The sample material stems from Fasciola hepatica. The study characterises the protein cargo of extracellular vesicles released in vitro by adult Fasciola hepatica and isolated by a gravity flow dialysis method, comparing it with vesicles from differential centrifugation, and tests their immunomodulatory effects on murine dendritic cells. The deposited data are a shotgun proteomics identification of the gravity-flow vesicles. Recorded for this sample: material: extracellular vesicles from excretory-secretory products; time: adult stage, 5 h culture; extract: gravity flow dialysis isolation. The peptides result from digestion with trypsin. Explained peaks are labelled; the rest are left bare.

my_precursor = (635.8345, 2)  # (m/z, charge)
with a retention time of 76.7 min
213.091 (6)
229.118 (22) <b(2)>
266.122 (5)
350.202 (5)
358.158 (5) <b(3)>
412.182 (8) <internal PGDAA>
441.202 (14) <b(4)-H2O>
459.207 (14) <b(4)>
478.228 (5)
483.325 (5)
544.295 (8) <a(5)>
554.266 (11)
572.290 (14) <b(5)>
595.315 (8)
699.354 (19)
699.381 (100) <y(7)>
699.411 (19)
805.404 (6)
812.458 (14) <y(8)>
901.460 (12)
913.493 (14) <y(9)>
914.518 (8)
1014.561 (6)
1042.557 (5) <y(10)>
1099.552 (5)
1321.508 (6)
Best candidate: DLETLPGDAALR
P(correct): 90%
Modified residues: none
Chemical formula: C54H91N15O20
Theoretical neutral mass: 1269.6565 Da
Bond coverage: 4 of 11
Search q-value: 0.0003
Source protein: Receptor Mediated Endocytosis (D915_007309, A0A4E0R247)
Measured neutral mass: 1269.654 Da
Order not fixed by the main ion series: D1-L2, P6-R12